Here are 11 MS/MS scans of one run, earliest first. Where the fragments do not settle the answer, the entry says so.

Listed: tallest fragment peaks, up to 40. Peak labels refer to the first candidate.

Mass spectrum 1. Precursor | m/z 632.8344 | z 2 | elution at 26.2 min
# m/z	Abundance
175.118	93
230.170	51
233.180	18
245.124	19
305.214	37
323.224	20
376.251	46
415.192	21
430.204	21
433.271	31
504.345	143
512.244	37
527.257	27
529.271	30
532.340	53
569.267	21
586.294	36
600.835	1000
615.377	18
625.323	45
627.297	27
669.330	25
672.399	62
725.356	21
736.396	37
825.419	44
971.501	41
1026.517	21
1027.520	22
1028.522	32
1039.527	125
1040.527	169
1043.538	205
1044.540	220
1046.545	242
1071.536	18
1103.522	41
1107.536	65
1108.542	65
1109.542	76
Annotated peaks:
y1: 175.118
y5: 529.271
y6: 586.294
b1: 376.251
b2: 433.271
b3: 532.340
b5: 736.396
y2-NH3: 245.124
y4-NH3: 415.192
y5-NH3: 512.244
y6-NH3: 569.267
y7-CH4SO: 669.330
y9-CH4SO: 825.419
b4-CH4SO: 615.377
b5-CH4SO: 672.399
a3: 504.345
parent-CH4SO 2+: 600.835
cleaved tag: 305.214
Match: (tmtpro)-AGVM(ox)GPP(ox)GSR
Probability: 70%

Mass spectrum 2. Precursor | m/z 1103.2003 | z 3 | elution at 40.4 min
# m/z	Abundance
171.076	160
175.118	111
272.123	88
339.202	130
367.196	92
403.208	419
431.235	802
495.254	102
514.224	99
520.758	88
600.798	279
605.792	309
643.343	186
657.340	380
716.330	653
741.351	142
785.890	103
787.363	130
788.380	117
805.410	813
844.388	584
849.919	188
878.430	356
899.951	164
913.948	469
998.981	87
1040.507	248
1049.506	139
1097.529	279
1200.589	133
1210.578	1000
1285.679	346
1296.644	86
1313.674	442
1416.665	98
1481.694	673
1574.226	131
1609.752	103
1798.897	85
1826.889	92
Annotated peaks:
y1: 175.118
y4: 431.235
y7: 716.330
y8: 787.363
y9: 844.388
y11: 1040.507
y11 2+: 520.758
y12: 1097.529
y13: 1210.578
y13 2+: 605.792
y16: 1481.694
y16 2+: 741.351
y18: 1609.752
b5: 805.410
b5 2+: 403.208
b10: 1200.589
b10 2+: 600.798
b11: 1313.674
b11 2+: 657.340
b14 2+: 785.890
b15 2+: 849.919
b16 2+: 878.430
b17: 1826.889
b17 2+: 913.948
b19 2+: 998.981
b20 2+: 1049.506
b5-NH3: 788.380
a11: 1285.679
a17: 1798.897
P(ox)G internal: 171.076
P(ox)GT internal: 272.123
PAGL internal: 339.202
P(ox)GPV internal: 367.196
P(ox)GPVGA internal: 495.254
P(ox)GSQGA internal: 514.224
Match: (tmtpro)-GDRGDP(ox)GPAGLP(ox)GSQGAP(ox)GTP(ox)GPVGAP(ox)GDAGQR
Probability: 65%

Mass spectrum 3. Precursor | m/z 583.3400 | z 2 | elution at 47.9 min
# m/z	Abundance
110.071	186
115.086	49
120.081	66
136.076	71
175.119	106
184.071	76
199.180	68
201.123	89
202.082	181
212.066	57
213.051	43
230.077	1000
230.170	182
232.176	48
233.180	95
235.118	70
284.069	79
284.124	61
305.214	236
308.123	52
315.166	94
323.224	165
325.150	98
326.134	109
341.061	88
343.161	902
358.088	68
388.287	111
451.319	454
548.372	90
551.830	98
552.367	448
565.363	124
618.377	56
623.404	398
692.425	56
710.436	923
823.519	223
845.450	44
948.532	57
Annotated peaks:
y1: 451.319
y2: 552.367
y3: 623.404
y4: 710.436
y5: 823.519
b2: 230.077
b3: 343.161
y4-H2O: 692.425
b2-H2O: 212.066
b2-NH3: 213.051
b3-H2O: 325.150
b3-NH3: 326.134
a2: 202.082
a3: 315.166
IS internal: 201.123
cleaved tag: 305.214
Match: NDLISATK(tmtpro)
Probability: 98%
Modified residues: a TMTpro tag on K8
Bonds covered: 6 of 7
Order not shown by the fragments: N1-D2

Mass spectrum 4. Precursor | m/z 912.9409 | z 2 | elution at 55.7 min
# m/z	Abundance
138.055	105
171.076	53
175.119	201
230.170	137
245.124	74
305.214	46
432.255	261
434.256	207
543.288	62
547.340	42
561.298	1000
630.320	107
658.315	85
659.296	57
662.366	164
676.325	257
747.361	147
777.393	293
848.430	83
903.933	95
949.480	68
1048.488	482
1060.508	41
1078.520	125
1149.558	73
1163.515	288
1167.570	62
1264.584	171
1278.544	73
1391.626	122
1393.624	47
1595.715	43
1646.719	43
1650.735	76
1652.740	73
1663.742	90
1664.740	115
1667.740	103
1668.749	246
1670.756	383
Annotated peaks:
y1: 175.119
y4: 432.255
y5: 561.298
y6: 676.325
y7: 747.361
y10: 1048.488
y11: 1163.515
y12: 1278.544
y13: 1391.626
b1: 434.256
b2: 547.340
b3: 662.366
b4: 777.393
b5: 848.430
b6: 949.480
b7: 1078.520
b8: 1149.558
b9: 1264.584
b10: 1393.624
y2-NH3: 245.124
y5-H2O: 543.288
y6-H2O: 658.315
y6-NH3: 659.296
b7-H2O: 1060.508
parent-H2O 2+: 903.933
cleaved tag: 305.214
Match: (tmtpro)-ELDDATEAN(deam)EGLSR
Probability: 99%
Modified residues: a TMTpro tag on the N-terminus and deamidation on N9
Bonds covered: 11 of 13
Order not shown by the fragments: G11-S13

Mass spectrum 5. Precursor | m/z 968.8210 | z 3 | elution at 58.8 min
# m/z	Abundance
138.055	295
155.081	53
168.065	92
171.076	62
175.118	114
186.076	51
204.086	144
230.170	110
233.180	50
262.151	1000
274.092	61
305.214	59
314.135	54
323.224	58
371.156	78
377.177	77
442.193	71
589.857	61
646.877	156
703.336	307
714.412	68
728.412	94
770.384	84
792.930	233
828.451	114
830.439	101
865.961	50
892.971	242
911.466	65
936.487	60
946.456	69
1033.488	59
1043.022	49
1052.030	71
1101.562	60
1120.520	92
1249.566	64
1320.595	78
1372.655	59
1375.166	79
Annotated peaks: no ion series assigned
Match: no reliable match

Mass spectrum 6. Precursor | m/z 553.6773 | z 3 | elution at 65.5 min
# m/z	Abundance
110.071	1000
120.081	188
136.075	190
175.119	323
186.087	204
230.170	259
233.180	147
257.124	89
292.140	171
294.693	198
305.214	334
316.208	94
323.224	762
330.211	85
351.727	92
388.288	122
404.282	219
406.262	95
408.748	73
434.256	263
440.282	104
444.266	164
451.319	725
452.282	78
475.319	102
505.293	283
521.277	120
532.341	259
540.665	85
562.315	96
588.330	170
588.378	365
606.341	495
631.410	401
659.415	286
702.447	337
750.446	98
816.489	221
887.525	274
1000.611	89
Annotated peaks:
y1: 451.319
y2: 588.378
y2 2+: 294.693
y3: 659.415
y3 2+: 330.211
b1: 404.282
b2: 475.319
b3: 532.341
b4: 631.410
b5: 702.447
b6: 816.489
b7: 887.525
b8: 1000.611
AN internal: 186.087
ANA internal: 257.124
immonium H: 110.071
cleaved tag: 305.214
Match: (tmtpro)-VAGVANALAHK(tmtpro)
Probability: 99%
Modified residues: a TMTpro tag on the N-terminus and a TMTpro tag on K11
Bonds covered: 10 of 10
Order not shown by the fragments: none

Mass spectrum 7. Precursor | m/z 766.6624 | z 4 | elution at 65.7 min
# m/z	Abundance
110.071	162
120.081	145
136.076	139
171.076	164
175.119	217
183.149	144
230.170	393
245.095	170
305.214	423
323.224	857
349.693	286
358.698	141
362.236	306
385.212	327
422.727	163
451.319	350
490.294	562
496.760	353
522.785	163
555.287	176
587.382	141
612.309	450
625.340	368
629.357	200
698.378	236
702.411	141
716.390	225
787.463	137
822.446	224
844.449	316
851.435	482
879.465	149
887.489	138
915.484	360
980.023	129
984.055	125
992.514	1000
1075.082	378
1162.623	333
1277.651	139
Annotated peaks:
y1: 175.119
y6: 625.340
y8: 851.435
b1: 362.236
b2: 490.294
b5: 787.463
b13 2+: 984.055
immonium Y: 136.076
cleaved tag: 305.214
Match: (tmtpro)-GQPLSPEK(tmtpro)YVTSAPM(ox)PEPQAPGR picked at isotope +2
Probability: 75%
Also possible: (tmtpro)-GQPLSPEK(tmtpro)YVTSAP(ox)MPEPQAPGR picked at isotope +2 [15%]
The site of the modification is ambiguous.

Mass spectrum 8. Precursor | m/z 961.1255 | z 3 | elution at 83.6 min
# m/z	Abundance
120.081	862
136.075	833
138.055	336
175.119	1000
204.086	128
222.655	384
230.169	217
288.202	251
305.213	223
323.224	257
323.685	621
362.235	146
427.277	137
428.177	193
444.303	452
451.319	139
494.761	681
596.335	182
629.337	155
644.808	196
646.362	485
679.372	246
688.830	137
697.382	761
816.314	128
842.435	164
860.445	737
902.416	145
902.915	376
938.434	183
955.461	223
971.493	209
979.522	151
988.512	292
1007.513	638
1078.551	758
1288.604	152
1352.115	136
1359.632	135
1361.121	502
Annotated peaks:
y1: 175.119
y3: 444.303
y3 2+: 222.655
y5: 646.362
y5 2+: 323.685
y8: 988.512
y8 2+: 494.761
y11 2+: 688.830
y15 2+: 902.416
b1: 362.235
b3: 596.335
b4: 697.382
b5: 860.445
b6: 1007.513
b7: 1078.551
y3-NH3: 427.277
y5-NH3: 629.337
y8-NH3: 971.493
b4-H2O: 679.372
b5-H2O: 842.435
a6: 979.522
PSNE internal: 428.177
immonium F: 120.081
immonium Y: 136.075
cleaved tag: 305.213
Match: (tmtpro)-GSFTYFAPSNEAW(ox)DNLDSDIRR
Probability: 70%

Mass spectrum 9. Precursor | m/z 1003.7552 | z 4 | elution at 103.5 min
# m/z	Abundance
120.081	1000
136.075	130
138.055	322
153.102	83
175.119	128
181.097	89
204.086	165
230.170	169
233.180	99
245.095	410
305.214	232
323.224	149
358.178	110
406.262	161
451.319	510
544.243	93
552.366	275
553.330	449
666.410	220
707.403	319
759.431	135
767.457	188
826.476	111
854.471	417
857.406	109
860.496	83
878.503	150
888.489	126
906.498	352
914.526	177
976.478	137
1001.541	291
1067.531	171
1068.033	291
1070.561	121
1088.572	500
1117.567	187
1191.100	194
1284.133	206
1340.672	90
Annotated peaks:
y1: 451.319
y2: 552.366
y3: 666.410
y4: 767.457
y5: 914.526
y17 2+: 1067.531
b1: 406.262
b2: 553.330
b4: 707.403
b5: 854.471
b6: 1001.541
b7: 1088.572
b20 2+: 1284.133
b7-H2O: 1070.561
a5: 826.476
PM(ox) internal: 245.095
PM(ox)L internal: 358.178
PM(ox)LGE internal: 544.243
immonium F: 120.081
cleaved tag: 305.214
y17 2+ isotope: 1068.033
Match: (tmtpro)-TFPGFFSPM(ox)LGEFVSETESRGSESGIFTNTK(tmtpro) picked at isotope +1
Probability: 55%
Also possible: (tmtpro)-TFPGFFSP(ox)MLGEFVSETESRGSESGIFTNTK(tmtpro) picked at isotope +1 [30%]
The site of the modification is ambiguous.

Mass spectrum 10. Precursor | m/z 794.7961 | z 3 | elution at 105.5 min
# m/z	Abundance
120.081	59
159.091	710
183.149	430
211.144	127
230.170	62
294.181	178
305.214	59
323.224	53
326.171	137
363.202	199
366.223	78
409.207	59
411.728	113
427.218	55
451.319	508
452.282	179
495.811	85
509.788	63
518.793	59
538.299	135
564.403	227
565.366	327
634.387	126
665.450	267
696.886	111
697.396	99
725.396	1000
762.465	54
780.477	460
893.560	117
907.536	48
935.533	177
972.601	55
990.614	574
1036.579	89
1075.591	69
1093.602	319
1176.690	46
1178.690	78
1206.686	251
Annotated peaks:
y1: 451.319
y2: 564.403
y3: 665.450
y4: 780.477
y5: 893.560
y6: 990.614
y6 2+: 495.811
y7: 1176.690
b1: 452.282
b2: 565.366
b3: 725.396
b5: 935.533
b6: 1036.579
b7: 1093.602
b8: 1206.686
y4-H2O: 762.465
y6-H2O: 972.601
b7-H2O: 1075.591
a3: 697.396
a5: 907.536
a8: 1178.690
PL-CO internal: 183.149
PL internal: 211.144
PIN(deam) internal: 326.171
PIN(deam)T internal: 427.218
immonium F: 120.081
immonium W: 159.091
cleaved tag: 305.214
Match: (tmtpro)-FIC(cam)PLTGLWPIN(deam)TLK(tmtpro)
Probability: 99%
Modified residues: a TMTpro tag on the N-terminus, carbamidomethylation on C3, deamidation on N12 and a TMTpro tag on K15
Bonds covered: 13 of 14
Order not shown by the fragments: P4-L5

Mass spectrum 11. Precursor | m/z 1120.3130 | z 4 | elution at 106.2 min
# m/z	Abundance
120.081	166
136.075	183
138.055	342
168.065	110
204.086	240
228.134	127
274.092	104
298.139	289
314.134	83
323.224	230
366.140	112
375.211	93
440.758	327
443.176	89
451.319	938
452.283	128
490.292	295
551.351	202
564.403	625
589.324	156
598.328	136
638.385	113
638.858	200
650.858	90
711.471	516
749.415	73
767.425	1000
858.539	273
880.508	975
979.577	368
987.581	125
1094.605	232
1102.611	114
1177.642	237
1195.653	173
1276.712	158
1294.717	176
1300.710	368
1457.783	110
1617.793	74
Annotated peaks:
y1: 451.319
y2: 564.403
y3: 711.471
y4: 858.539
y5: 987.581
y6: 1102.611
y8: 1300.710
y8 2+: 650.858
y11: 1617.793
b1: 452.283
b2: 551.351
b3: 638.385
b4: 767.425
b5: 880.508
b6: 979.577
b7: 1094.605
b8: 1195.653
b9: 1294.717
b10: 1457.783
b4-H2O: 749.415
b8-H2O: 1177.642
b9-H2O: 1276.712
QV internal: 228.134
DPT internal: 314.134
PTDE internal: 443.176
immonium F: 120.081
immonium Y: 136.075
Match: (tmtpro)-FVSEIVDTVYEDGDSIQVGLVQYN(deam)SDPTDEFFLK(tmtpro)
Probability: 75%
Also possible: (tmtpro)-FVSEIVDTVYEDGDSIQVGLVQYNSDPTDEFFLK(tmtpro) picked at isotope +1 [10%]
The extra dalton could be deamidation or an isotope peak.

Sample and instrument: Sample: Homo sapiens. Proteins were proteolysed with trypsin. Setup: Orbitrap Exploris 480, HCD.